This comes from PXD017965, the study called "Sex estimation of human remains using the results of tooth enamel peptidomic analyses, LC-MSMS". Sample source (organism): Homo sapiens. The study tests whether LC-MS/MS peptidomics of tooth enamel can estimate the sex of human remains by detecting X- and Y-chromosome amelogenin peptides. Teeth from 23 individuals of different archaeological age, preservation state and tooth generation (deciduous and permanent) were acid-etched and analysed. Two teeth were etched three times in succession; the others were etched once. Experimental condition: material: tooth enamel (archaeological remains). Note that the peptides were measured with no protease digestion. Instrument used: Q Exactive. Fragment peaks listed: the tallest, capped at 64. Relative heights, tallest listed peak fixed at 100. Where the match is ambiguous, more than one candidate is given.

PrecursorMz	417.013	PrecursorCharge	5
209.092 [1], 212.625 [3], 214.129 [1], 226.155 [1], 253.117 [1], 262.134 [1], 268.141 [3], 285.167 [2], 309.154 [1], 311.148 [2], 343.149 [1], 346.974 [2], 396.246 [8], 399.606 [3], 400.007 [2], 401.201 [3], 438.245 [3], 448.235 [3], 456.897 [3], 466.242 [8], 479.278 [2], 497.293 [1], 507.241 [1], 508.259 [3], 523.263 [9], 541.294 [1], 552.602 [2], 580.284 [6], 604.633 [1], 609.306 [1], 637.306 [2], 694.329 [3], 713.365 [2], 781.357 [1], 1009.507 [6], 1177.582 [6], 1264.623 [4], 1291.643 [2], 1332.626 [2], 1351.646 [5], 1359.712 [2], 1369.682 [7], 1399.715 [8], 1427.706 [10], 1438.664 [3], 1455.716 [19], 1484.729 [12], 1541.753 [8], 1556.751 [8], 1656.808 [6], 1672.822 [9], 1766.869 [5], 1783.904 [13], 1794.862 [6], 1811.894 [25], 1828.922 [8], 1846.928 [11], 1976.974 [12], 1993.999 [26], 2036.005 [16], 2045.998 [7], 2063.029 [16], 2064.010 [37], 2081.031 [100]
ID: [-17.0265]-QRRTTSSSTRRSGGGGGRFS (prob. 99%)
Modified residues: cyclisation to pyroglutamate on the N-terminus; Backbone bonds with an ion: 13 of 19; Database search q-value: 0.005; From protein: Keratin, type II cytoskeletal 1 (KRT1, P04264); Residues whose order the peaks leave open: Q1-R2, S7-R11, F19-S20
Peak assignments: 212.625 (b3²⁺), 253.117 (y2), 262.134 (y5²⁺), 268.141 (b2), 396.246 (a3), 448.235 (y4-H2O), 456.897 (y14³⁺), 466.242 (y4), 508.259 (b4-NH3), 523.263 (y5), 580.284 (y6), 609.306 (b5-NH3), 637.306 (y7), 694.329 (y8), 713.365 (b6), 781.357 (y9), 1177.582 (y12-NH3), 1264.623 (y13-NH3), 1351.646 (y14-NH3), 1427.706 (b13-NH3), 1438.664 (y15-NH3), 1455.716 (y15), 1484.729 (b14-NH3), 1541.753 (b15-NH3), 1556.751 (y16), 1672.822 (b17), 1811.894 (b18-NH3), 1828.922 (b18), 2081.031 (parent)